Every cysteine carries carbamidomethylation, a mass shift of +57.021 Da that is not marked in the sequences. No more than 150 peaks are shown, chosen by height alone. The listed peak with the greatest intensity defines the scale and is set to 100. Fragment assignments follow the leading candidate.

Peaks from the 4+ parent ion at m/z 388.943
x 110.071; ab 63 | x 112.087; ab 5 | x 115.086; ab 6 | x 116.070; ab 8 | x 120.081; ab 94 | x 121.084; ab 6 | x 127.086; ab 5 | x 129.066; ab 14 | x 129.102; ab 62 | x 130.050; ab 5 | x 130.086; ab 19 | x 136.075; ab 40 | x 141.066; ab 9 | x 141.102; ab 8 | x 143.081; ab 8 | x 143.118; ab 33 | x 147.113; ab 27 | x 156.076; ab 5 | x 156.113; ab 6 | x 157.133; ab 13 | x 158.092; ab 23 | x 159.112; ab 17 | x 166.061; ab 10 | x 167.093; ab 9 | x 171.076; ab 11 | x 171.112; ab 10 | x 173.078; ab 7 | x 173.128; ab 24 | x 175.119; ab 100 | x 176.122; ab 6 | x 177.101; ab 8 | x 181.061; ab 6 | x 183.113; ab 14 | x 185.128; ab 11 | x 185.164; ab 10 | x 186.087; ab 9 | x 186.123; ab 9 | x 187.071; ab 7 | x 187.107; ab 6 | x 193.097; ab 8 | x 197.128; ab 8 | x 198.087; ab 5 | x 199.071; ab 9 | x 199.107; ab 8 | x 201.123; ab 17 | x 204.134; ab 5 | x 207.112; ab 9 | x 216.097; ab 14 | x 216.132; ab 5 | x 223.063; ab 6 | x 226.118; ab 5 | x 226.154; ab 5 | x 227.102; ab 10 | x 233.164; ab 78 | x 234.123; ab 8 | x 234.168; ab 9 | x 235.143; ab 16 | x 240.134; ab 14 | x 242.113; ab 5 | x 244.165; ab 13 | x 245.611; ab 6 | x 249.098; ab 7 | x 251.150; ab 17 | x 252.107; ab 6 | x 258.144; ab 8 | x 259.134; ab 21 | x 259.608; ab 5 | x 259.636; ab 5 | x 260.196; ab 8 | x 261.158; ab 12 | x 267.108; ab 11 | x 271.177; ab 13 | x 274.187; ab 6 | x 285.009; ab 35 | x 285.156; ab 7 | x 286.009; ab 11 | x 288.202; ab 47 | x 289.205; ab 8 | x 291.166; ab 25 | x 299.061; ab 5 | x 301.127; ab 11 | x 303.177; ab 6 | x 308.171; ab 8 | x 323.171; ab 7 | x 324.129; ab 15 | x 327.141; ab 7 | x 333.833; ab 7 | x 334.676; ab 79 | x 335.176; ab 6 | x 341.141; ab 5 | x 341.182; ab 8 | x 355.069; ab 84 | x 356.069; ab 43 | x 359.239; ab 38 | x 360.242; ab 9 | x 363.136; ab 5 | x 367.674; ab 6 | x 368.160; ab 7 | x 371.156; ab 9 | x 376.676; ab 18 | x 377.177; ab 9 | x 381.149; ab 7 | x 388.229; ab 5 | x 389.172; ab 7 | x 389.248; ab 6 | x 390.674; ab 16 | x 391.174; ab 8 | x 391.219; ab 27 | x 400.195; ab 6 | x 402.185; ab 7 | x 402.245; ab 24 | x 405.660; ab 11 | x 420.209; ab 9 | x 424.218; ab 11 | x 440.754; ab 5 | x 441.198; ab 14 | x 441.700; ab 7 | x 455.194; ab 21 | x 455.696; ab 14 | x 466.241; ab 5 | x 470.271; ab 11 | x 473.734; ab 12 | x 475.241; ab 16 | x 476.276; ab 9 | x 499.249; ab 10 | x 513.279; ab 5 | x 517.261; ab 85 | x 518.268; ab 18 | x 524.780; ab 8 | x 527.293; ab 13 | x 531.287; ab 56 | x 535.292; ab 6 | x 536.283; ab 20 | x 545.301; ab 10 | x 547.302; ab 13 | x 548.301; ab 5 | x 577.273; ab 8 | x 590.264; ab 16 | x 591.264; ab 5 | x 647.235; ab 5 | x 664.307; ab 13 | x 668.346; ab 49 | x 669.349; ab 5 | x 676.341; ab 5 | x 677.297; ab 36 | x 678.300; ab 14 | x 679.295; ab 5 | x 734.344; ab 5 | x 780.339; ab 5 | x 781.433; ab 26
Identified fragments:
| m/z | ion |
|---|---|
| 175.119 | y1 +R |
| 288.202 | y2 +I |
| 359.239 | y3 +A |
| 545.301 | y5 +GE |
| 400.195 | b3 +VYH |
| 780.339 | b6 +NEH |
| 390.674 | b6 2+ |
| 455.194 | b7 2+ +E |
| 158.092 | y1-NH3 |
| 271.177 | y2-NH3 |
| 470.271 | y4-H2O |
| 527.293 | y5-H2O |
| 235.143 | a2 |
| 381.149 | HNE internal |
| 110.071 | immonium H |
| 112.087 | immonium R-NH3 |
| 136.075 | immonium Y |
| 176.122 | y1 isotope |
| 289.205 | y2 isotope |
| 360.242 | y3 isotope |
| 391.174 | b6 2+ isotope |
| 455.696 | b7 2+ isotope |
Shortlist:
1. VYHNEHEVGEAIR, probability 99%
PTMs: none
Formula: C67H101N21O22
Intensity explained: 20%
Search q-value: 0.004
Peptide ends: one end was not made by the enzyme
Residues the ladder does not order: V1-H3, N4-H6, G9-E10

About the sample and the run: Runs compare knockout and wild-type samples across two acquisition batches. The later batch pairs liver and lung samples from individual knockout and wild-type animals; the earlier batch splits samples into H and L groups. Digestion: trypsin. Peptides were fragmented with HCD.